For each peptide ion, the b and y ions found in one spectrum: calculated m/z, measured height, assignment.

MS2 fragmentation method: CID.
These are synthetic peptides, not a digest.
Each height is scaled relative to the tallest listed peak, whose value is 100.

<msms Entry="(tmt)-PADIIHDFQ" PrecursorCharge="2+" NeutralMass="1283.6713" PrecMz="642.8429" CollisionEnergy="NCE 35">
<ms2>
<peak mz="273.619" intensity="2" annotation="y4²⁺"/>
<peak mz="294.145" intensity="4" annotation="y2"/>
<peak mz="386.703" intensity="1" annotation="y6²⁺"/>
<peak mz="398.260" intensity="19" annotation="b2"/>
<peak mz="409.172" intensity="1" annotation="y3"/>
<peak mz="438.761" intensity="13" annotation="b6²⁺"/>
<peak mz="444.217" intensity="1" annotation="y7²⁺"/>
<peak mz="479.735" intensity="3" annotation="y8²⁺"/>
<peak mz="496.274" intensity="100" annotation="b7²⁺"/>
<peak mz="513.287" intensity="24" annotation="b3"/>
<peak mz="546.231" intensity="14" annotation="y4"/>
<peak mz="569.808" intensity="44" annotation="b8²⁺"/>
<peak mz="626.371" intensity="24" annotation="b4"/>
<peak mz="659.315" intensity="2" annotation="y5"/>
<peak mz="739.455" intensity="38" annotation="b5"/>
<peak mz="772.399" intensity="7" annotation="y6"/>
<peak mz="876.514" intensity="10" annotation="b6"/>
<peak mz="991.541" intensity="7" annotation="b7"/>
<peak mz="1138.609" intensity="2" annotation="b8"/>
</ms2>
</msms>

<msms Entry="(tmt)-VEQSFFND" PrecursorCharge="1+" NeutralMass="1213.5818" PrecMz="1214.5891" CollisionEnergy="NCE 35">
<ms2>
<peak mz="395.156" intensity="1" annotation="y3"/>
<peak mz="458.281" intensity="79" annotation="b2"/>
<peak mz="542.225" intensity="1" annotation="y4"/>
<peak mz="586.340" intensity="86" annotation="b3"/>
<peak mz="629.257" intensity="5" annotation="y5"/>
<peak mz="673.372" intensity="88" annotation="b4"/>
<peak mz="757.315" intensity="2" annotation="y6"/>
<peak mz="820.440" intensity="100" annotation="b5"/>
<peak mz="886.358" intensity="3" annotation="y7"/>
<peak mz="967.509" intensity="72" annotation="b6"/>
<peak mz="1081.552" intensity="49" annotation="b7"/>
</ms2>
</msms>

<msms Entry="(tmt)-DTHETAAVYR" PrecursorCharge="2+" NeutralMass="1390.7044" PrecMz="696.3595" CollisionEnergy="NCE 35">
<ms2>
<peak mz="290.166" intensity="1" annotation="y5²⁺"/>
<peak mz="338.182" intensity="4" annotation="y2"/>
<peak mz="345.197" intensity="45" annotation="b1"/>
<peak mz="407.201" intensity="18" annotation="b5²⁺"/>
<peak mz="437.251" intensity="5" annotation="y3"/>
<peak mz="442.719" intensity="35" annotation="b6²⁺"/>
<peak mz="446.245" intensity="31" annotation="b2"/>
<peak mz="473.741" intensity="6" annotation="y8²⁺"/>
<peak mz="478.238" intensity="65" annotation="b7²⁺"/>
<peak mz="508.288" intensity="6" annotation="y4"/>
<peak mz="524.265" intensity="6" annotation="y9²⁺"/>
<peak mz="527.772" intensity="9" annotation="b8²⁺"/>
<peak mz="579.325" intensity="10" annotation="y5"/>
<peak mz="583.304" intensity="22" annotation="b3"/>
<peak mz="609.304" intensity="12" annotation="b9²⁺"/>
<peak mz="680.373" intensity="100" annotation="y6"/>
<peak mz="712.346" intensity="34" annotation="b4"/>
<peak mz="809.415" intensity="25" annotation="y7"/>
<peak mz="813.394" intensity="21" annotation="b5"/>
<peak mz="884.431" intensity="9" annotation="b6"/>
<peak mz="946.474" intensity="41" annotation="y8"/>
<peak mz="955.468" intensity="29" annotation="b7"/>
<peak mz="1047.522" intensity="46" annotation="y9"/>
<peak mz="1054.537" intensity="31" annotation="b8"/>
<peak mz="1217.600" intensity="29" annotation="b9"/>
</ms2>
</msms>

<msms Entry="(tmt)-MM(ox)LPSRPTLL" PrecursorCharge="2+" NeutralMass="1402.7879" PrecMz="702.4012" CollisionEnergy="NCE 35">
<ms2>
<peak mz="245.186" intensity="3" annotation="y2"/>
<peak mz="343.713" intensity="3" annotation="y6²⁺"/>
<peak mz="361.211" intensity="20" annotation="b1"/>
<peak mz="443.286" intensity="14" annotation="y4"/>
<peak mz="481.262" intensity="33" annotation="b6²⁺"/>
<peak mz="508.246" intensity="17" annotation="b2"/>
<peak mz="522.299" intensity="7" annotation="y9²⁺"/>
<peak mz="529.788" intensity="7" annotation="b7²⁺"/>
<peak mz="580.312" intensity="46" annotation="b8²⁺"/>
<peak mz="599.388" intensity="5" annotation="y5"/>
<peak mz="621.330" intensity="32" annotation="b3"/>
<peak mz="636.854" intensity="100" annotation="b9²⁺"/>
<peak mz="686.420" intensity="5" annotation="y6"/>
<peak mz="718.383" intensity="2" annotation="b4"/>
<peak mz="783.472" intensity="49" annotation="y7"/>
<peak mz="805.415" intensity="8" annotation="b5"/>
<peak mz="896.556" intensity="17" annotation="y8"/>
<peak mz="961.516" intensity="10" annotation="b6"/>
<peak mz="1043.592" intensity="20" annotation="y9"/>
</ms2>
</msms>

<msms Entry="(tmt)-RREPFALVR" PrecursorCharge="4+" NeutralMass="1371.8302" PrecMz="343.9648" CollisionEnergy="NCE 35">
<ms2>
<peak mz="175.119" intensity="30" annotation="y1"/>
<peak mz="181.462" intensity="12" annotation="b2³⁺"/>
<peak mz="194.139" intensity="9" annotation="y3²⁺"/>
<peak mz="224.477" intensity="70" annotation="b3³⁺"/>
<peak mz="229.658" intensity="5" annotation="y4²⁺"/>
<peak mz="256.827" intensity="22" annotation="b4³⁺"/>
<peak mz="271.690" intensity="93" annotation="b2²⁺"/>
<peak mz="274.187" intensity="78" annotation="y2"/>
<peak mz="303.192" intensity="1" annotation="y5²⁺"/>
<peak mz="305.850" intensity="58" annotation="b5³⁺"/>
<peak mz="329.863" intensity="72" annotation="y8³⁺"/>
<peak mz="336.211" intensity="13" annotation="b3²⁺"/>
<peak mz="351.719" intensity="32" annotation="y6²⁺"/>
<peak mz="367.224" intensity="33" annotation="b7³⁺"/>
<peak mz="384.738" intensity="5" annotation="b4²⁺"/>
<peak mz="386.271" intensity="4" annotation="b1"/>
<peak mz="387.271" intensity="76" annotation="y3"/>
<peak mz="400.247" intensity="17" annotation="b8³⁺"/>
<peak mz="416.240" intensity="8" annotation="y7²⁺"/>
<peak mz="458.309" intensity="100" annotation="y4"/>
<peak mz="493.790" intensity="3" annotation="b6²⁺"/>
<peak mz="494.290" intensity="50" annotation="y8²⁺"/>
<peak mz="542.372" intensity="8" annotation="b2"/>
<peak mz="550.332" intensity="24" annotation="b7²⁺"/>
<peak mz="599.867" intensity="3" annotation="b8²⁺"/>
<peak mz="605.377" intensity="16" annotation="y5"/>
<peak mz="702.430" intensity="29" annotation="y6"/>
</ms2>
</msms>

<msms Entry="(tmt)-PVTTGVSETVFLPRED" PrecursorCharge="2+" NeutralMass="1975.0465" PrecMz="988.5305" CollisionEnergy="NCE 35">
<ms2>
<peak mz="419.188" intensity="2" annotation="y3"/>
<peak mz="426.291" intensity="23" annotation="b2"/>
<peak mz="516.241" intensity="32" annotation="y4"/>
<peak mz="527.339" intensity="20" annotation="b3"/>
<peak mz="553.280" intensity="1" annotation="y9²⁺"/>
<peak mz="628.387" intensity="17" annotation="b4"/>
<peak mz="629.325" intensity="24" annotation="y5"/>
<peak mz="646.330" intensity="2" annotation="y11²⁺"/>
<peak mz="685.408" intensity="33" annotation="b5"/>
<peak mz="725.365" intensity="3" annotation="y13²⁺"/>
<peak mz="776.394" intensity="28" annotation="y6"/>
<peak mz="784.477" intensity="44" annotation="b6"/>
<peak mz="825.423" intensity="5" annotation="y15²⁺"/>
<peak mz="857.490" intensity="31" annotation="b14²⁺"/>
<peak mz="871.509" intensity="15" annotation="b7"/>
<peak mz="875.462" intensity="17" annotation="y7"/>
<peak mz="922.012" intensity="100" annotation="b15²⁺"/>
<peak mz="976.510" intensity="17" annotation="y8"/>
<peak mz="1000.551" intensity="18" annotation="b8"/>
<peak mz="1101.599" intensity="16" annotation="b9"/>
<peak mz="1105.552" intensity="13" annotation="y9"/>
<peak mz="1192.584" intensity="38" annotation="y10"/>
<peak mz="1200.667" intensity="17" annotation="b10"/>
<peak mz="1291.653" intensity="10" annotation="y11"/>
<peak mz="1347.736" intensity="30" annotation="b11"/>
<peak mz="1348.674" intensity="55" annotation="y12"/>
<peak mz="1449.722" intensity="22" annotation="y13"/>
<peak mz="1460.820" intensity="29" annotation="b12"/>
<peak mz="1550.770" intensity="28" annotation="y14"/>
<peak mz="1649.838" intensity="3" annotation="y15"/>
</ms2>
</msms>

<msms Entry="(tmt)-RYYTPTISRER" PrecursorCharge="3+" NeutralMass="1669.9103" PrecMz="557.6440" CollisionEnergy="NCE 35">
<ms2>
<peak mz="175.119" intensity="16" annotation="y1"/>
<peak mz="193.639" intensity="1" annotation="b1²⁺"/>
<peak mz="274.151" intensity="1" annotation="y4²⁺"/>
<peak mz="304.162" intensity="2" annotation="y2"/>
<peak mz="330.693" intensity="2" annotation="y5²⁺"/>
<peak mz="356.703" intensity="2" annotation="b3²⁺"/>
<peak mz="386.271" intensity="4" annotation="b1"/>
<peak mz="407.226" intensity="5" annotation="b4²⁺"/>
<peak mz="429.743" intensity="5" annotation="y7²⁺"/>
<peak mz="455.753" intensity="1" annotation="b5²⁺"/>
<peak mz="460.263" intensity="1" annotation="y3"/>
<peak mz="480.267" intensity="3" annotation="y8²⁺"/>
<peak mz="506.277" intensity="81" annotation="b6²⁺"/>
<peak mz="547.295" intensity="11" annotation="y4"/>
<peak mz="549.335" intensity="9" annotation="b2"/>
<peak mz="562.819" intensity="2" annotation="b7²⁺"/>
<peak mz="606.335" intensity="3" annotation="b8²⁺"/>
<peak mz="643.330" intensity="10" annotation="y10²⁺"/>
<peak mz="660.379" intensity="4" annotation="y5"/>
<peak mz="684.385" intensity="18" annotation="b9²⁺"/>
<peak mz="712.398" intensity="3" annotation="b3"/>
<peak mz="748.907" intensity="100" annotation="b10²⁺"/>
<peak mz="761.426" intensity="1" annotation="y6"/>
<peak mz="813.446" intensity="3" annotation="b4"/>
<peak mz="858.479" intensity="3" annotation="y7"/>
<peak mz="959.527" intensity="4" annotation="y8"/>
</ms2>
</msms>

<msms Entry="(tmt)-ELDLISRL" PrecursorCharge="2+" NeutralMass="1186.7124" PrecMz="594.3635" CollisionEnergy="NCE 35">
<ms2>
<peak mz="244.663" intensity="1" annotation="y4²⁺"/>
<peak mz="288.203" intensity="2" annotation="y2"/>
<peak mz="359.213" intensity="12" annotation="b1"/>
<peak mz="375.235" intensity="4" annotation="y3"/>
<peak mz="472.297" intensity="8" annotation="b2"/>
<peak mz="488.319" intensity="32" annotation="y4"/>
<peak mz="528.816" intensity="40" annotation="b7²⁺"/>
<peak mz="587.324" intensity="100" annotation="b3"/>
<peak mz="601.403" intensity="82" annotation="y5"/>
<peak mz="700.408" intensity="27" annotation="b4"/>
<peak mz="716.430" intensity="9" annotation="y6"/>
<peak mz="813.492" intensity="32" annotation="b5"/>
<peak mz="829.514" intensity="16" annotation="y7"/>
<peak mz="900.524" intensity="9" annotation="b6"/>
</ms2>
</msms>

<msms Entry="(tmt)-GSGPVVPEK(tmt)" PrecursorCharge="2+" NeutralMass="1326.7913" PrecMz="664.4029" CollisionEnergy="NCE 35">
<ms2>
<peak mz="287.192" intensity="3" annotation="b1"/>
<peak mz="374.224" intensity="7" annotation="b2"/>
<peak mz="376.276" intensity="28" annotation="y1"/>
<peak mz="431.245" intensity="9" annotation="b3"/>
<peak mz="505.318" intensity="3" annotation="y2"/>
<peak mz="528.298" intensity="17" annotation="b4"/>
<peak mz="602.371" intensity="100" annotation="y3"/>
<peak mz="627.366" intensity="33" annotation="b5"/>
<peak mz="701.440" intensity="17" annotation="y4"/>
<peak mz="726.435" intensity="68" annotation="b6"/>
<peak mz="800.508" intensity="2" annotation="y5"/>
<peak mz="823.488" intensity="1" annotation="b7"/>
<peak mz="897.561" intensity="11" annotation="y6"/>
<peak mz="952.530" intensity="16" annotation="b8"/>
<peak mz="954.582" intensity="8" annotation="y7"/>
<peak mz="1041.614" intensity="4" annotation="y8"/>
</ms2>
</msms>

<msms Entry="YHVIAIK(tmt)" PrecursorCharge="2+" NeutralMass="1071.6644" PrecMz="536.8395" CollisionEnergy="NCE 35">
<ms2>
<peak mz="257.145" intensity="1" annotation="b4²⁺"/>
<peak mz="301.130" intensity="68" annotation="b2"/>
<peak mz="337.244" intensity="1" annotation="y4²⁺"/>
<peak mz="349.205" intensity="1" annotation="b6²⁺"/>
<peak mz="376.276" intensity="59" annotation="y1"/>
<peak mz="386.778" intensity="3" annotation="y5²⁺"/>
<peak mz="400.198" intensity="80" annotation="b3"/>
<peak mz="455.308" intensity="12" annotation="y6²⁺"/>
<peak mz="489.360" intensity="49" annotation="y2"/>
<peak mz="513.282" intensity="34" annotation="b4"/>
<peak mz="560.397" intensity="65" annotation="y3"/>
<peak mz="584.319" intensity="34" annotation="b5"/>
<peak mz="673.481" intensity="100" annotation="y4"/>
<peak mz="697.403" intensity="32" annotation="b6"/>
<peak mz="772.549" intensity="85" annotation="y5"/>
</ms2>
</msms>

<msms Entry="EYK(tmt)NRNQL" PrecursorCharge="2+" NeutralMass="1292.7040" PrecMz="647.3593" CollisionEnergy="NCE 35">
<ms2>
<peak mz="293.113" intensity="2" annotation="b2"/>
<peak mz="322.677" intensity="1" annotation="y5²⁺"/>
<peak mz="374.203" intensity="5" annotation="y3"/>
<peak mz="460.761" intensity="25" annotation="b5²⁺"/>
<peak mz="501.306" intensity="7" annotation="y6²⁺"/>
<peak mz="517.783" intensity="22" annotation="b6²⁺"/>
<peak mz="530.305" intensity="10" annotation="y4"/>
<peak mz="581.812" intensity="69" annotation="b7²⁺"/>
<peak mz="582.838" intensity="100" annotation="y7²⁺"/>
<peak mz="650.371" intensity="2" annotation="b3"/>
<peak mz="764.414" intensity="5" annotation="b4"/>
<peak mz="920.515" intensity="3" annotation="b5"/>
<peak mz="1001.605" intensity="4" annotation="y6"/>
<peak mz="1034.558" intensity="2" annotation="b6"/>
<peak mz="1164.669" intensity="1" annotation="y7"/>
</ms2>
</msms>

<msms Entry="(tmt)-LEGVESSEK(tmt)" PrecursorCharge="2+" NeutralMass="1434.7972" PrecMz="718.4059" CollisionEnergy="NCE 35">
<ms2>
<peak mz="340.195" intensity="1" annotation="y4²⁺"/>
<peak mz="343.254" intensity="29" annotation="b1"/>
<peak mz="376.276" intensity="52" annotation="y1"/>
<peak mz="404.716" intensity="1" annotation="y5²⁺"/>
<peak mz="472.297" intensity="49" annotation="b2"/>
<peak mz="482.761" intensity="1" annotation="y7²⁺"/>
<peak mz="505.318" intensity="13" annotation="y2"/>
<peak mz="529.318" intensity="21" annotation="b3"/>
<peak mz="547.282" intensity="2" annotation="y8²⁺"/>
<peak mz="592.350" intensity="17" annotation="y3"/>
<peak mz="628.387" intensity="31" annotation="b4"/>
<peak mz="679.382" intensity="53" annotation="y4"/>
<peak mz="757.429" intensity="39" annotation="b5"/>
<peak mz="808.425" intensity="39" annotation="y5"/>
<peak mz="844.461" intensity="10" annotation="b6"/>
<peak mz="907.493" intensity="11" annotation="y6"/>
<peak mz="931.493" intensity="7" annotation="b7"/>
<peak mz="964.515" intensity="100" annotation="y7"/>
<peak mz="1060.536" intensity="29" annotation="b8"/>
<peak mz="1093.557" intensity="42" annotation="y8"/>
</ms2>
</msms>

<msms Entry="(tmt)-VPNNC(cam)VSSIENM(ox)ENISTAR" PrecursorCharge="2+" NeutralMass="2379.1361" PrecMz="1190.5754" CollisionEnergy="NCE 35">
<ms2>
<peak mz="434.236" intensity="20" annotation="y4"/>
<peak mz="661.363" intensity="40" annotation="y6"/>
<peak mz="814.408" intensity="20" annotation="b5"/>
<peak mz="913.476" intensity="40" annotation="b6"/>
<peak mz="1000.508" intensity="20" annotation="b7"/>
<peak mz="1026.460" intensity="100" annotation="y18²⁺"/>
<peak mz="1051.484" intensity="40" annotation="y9"/>
<peak mz="1329.667" intensity="40" annotation="b10"/>
<peak mz="1467.674" intensity="60" annotation="y13"/>
</ms2>
</msms>